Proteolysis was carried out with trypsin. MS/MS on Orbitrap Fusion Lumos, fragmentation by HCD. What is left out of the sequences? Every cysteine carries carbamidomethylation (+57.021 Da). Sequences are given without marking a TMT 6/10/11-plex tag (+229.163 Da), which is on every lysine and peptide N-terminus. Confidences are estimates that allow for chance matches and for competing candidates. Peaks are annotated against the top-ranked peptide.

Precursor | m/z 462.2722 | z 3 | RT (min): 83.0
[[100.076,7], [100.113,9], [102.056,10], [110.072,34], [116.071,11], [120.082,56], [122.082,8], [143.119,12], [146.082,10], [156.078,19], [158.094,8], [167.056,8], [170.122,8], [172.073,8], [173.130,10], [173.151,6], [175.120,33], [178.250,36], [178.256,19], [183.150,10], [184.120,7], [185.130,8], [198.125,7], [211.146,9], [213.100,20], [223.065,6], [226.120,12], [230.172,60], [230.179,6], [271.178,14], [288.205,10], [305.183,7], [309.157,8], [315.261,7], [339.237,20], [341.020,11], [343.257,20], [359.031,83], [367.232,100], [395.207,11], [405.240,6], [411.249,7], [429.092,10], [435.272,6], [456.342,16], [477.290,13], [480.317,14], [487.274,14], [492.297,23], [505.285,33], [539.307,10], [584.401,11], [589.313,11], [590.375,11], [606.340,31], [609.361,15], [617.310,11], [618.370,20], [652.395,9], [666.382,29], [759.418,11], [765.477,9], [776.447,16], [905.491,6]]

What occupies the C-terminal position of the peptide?
Residue: arginine (R).

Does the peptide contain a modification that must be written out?
The answer is no.

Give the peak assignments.
Imm-E (102.056) | Imm-H (110.072) | Imm-F (120.082) | y(1)-NH3 (158.094) | internal-NG (172.073) | y(1) (175.120) | b(1)^2 (184.120) | whole tag (230.172) | y(2)-NH3 (271.178) | y(2) (288.205) | b(3)^2 (305.183) | a(1) (339.237) | b(1) (367.232) | y(3) (435.272) | b(2) (480.317) | y(4) (492.297) | y(5)-NH3 (589.313) | y(5) (606.340) | b(3) (609.361) | b(4) (666.382) | y(7)-NH3 (759.418) | y(7) (776.447) | y(8) (905.491)

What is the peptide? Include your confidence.
HIEGINGFLR
How sure: very strong, 99%
Lower-ranked matches: none in contention

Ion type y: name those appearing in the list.
y1, y2, y3, y4, y5, y7 and y8.

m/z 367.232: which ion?
The ion b(1) gives the peak at m/z 367.232; it corresponds to the first residue (H), charge 1+.

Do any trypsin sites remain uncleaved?
No, none.

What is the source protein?
Peptidase C14, ICE, catalytic subunit p20, active site (Dhaf_4147, B8FTR3), residues 403 to 412.